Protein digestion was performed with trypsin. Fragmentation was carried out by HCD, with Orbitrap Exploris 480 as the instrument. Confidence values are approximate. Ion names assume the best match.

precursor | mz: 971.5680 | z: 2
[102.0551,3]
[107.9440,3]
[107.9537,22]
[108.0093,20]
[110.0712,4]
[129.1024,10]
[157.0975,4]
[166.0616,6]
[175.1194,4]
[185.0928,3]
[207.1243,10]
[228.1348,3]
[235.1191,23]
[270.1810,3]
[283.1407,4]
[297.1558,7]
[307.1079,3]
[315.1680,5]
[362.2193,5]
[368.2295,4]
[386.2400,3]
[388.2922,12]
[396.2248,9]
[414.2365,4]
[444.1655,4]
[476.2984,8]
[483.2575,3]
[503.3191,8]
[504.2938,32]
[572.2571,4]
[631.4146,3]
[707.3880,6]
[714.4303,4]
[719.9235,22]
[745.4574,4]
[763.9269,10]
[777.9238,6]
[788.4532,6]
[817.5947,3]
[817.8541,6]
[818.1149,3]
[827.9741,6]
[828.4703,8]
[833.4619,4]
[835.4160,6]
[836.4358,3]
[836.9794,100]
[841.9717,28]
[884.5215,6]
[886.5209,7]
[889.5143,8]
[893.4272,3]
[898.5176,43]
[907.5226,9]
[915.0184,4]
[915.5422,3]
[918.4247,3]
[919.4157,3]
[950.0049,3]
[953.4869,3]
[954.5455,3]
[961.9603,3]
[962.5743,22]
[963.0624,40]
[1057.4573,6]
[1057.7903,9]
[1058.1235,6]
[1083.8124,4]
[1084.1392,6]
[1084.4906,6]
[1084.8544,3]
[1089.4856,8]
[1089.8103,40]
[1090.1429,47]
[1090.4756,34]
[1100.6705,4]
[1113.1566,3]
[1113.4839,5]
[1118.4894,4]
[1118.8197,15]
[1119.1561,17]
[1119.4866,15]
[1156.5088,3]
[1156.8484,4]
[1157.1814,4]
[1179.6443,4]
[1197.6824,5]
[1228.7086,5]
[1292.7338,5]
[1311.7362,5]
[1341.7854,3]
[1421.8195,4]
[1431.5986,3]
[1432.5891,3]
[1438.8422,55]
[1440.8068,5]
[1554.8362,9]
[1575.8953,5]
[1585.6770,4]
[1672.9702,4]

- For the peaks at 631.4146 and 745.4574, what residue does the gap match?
  The step is 114.0428; asparagine (N) has residue mass 114.0429 and matches it.

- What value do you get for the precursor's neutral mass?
  Subtract 1.00728 from the m/z and multiply the result by 2: 1941.121 Da.

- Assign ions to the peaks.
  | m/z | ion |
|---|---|
| 388.29 | y3 |
| 503.32 | y4 |
| 631.41 | y5 |
| 745.46 | y6 |
| 1228.71 | y10 |
| 1341.79 | y11 |
| 1438.84 | y12 |
| 719.92 | y12++ |
| 1575.90 | y13 |
| 788.45 | y13++ |
| 836.98 | y14++ |
| 886.52 | y15++ |
| 915.02 | y16++ |
| 270.18 | b3 |
| 504.29 | b5 |
| 714.43 | b7 |
| 1197.68 | b11 |
| 1554.84 | b14 |
| 777.92 | b14++ |
| 841.97 | b15++ |
| 898.52 | b16++ |
| 129.10 | y1-H2O |
| 827.97 | y14-H2O++ |
| 828.47 | y14-NH3++ |
| 833.46 | b15-NH3++ |
| 889.51 | b16-H2O++ |
| 476.30 | a5 |
| 963.06 | precursor-NH3++ |
| 157.10 | int(GV) |
| 207.12 | int(PH-CO) |
| 228.13 | int(NL) |
| 235.12 | int(PH) |
| 110.07 | imm H |

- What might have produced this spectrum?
  LGVPHPLQQNLNKDKIK
Probability correct: 99%